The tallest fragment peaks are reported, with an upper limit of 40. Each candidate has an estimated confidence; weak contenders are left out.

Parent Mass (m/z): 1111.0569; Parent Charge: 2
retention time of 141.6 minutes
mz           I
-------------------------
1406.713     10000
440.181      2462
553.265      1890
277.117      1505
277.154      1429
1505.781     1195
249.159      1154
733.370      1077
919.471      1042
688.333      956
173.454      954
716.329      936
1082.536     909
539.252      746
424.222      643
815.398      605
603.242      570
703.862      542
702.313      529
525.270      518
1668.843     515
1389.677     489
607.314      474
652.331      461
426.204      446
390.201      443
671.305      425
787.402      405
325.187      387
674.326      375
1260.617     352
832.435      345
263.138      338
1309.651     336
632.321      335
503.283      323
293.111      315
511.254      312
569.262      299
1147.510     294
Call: YIFEYVPNLYSVTEENLK, high, 99%
Elemental formula: C105H153N21O32
Taxon: Enterocloster hominis
Precursor neutral mass: 2220.099 Da
Stretches of unproven order: Y1-I2, N8-L9, E15-K18
What each peak is: 249.159 (a2+), 263.138 (internal YV), 277.117 (internal FE), 277.154 (b2+), 293.111 (internal EY), 325.187 (internal PNL), 390.201 (internal IFE), 424.222 (b3+), 440.181 (internal FEY), 503.283 (y4+), 525.270 (a4+), 539.252 (internal FEYV), 553.265 (b4+), 632.321 (y5+), 688.333 (a5+), 703.862 (y12++), 716.329 (b5+), 733.370 (y6+), 787.402 (a6+), 815.398 (b6+), 832.435 (y7+), 919.471 (y8+), 1082.536 (y9+), 1309.651 (y11+), 1389.677 (b11+), 1406.713 (y12+), 1505.781 (y13+), 1668.843 (y14+)

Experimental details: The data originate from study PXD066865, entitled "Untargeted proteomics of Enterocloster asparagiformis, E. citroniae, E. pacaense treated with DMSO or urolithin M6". Conditions of this sample: material: cell lysate; treatment: vehicle (DMSO); time: 4 h. Digestion of the proteins employed trypsin. Instrument | Orbitrap Fusion.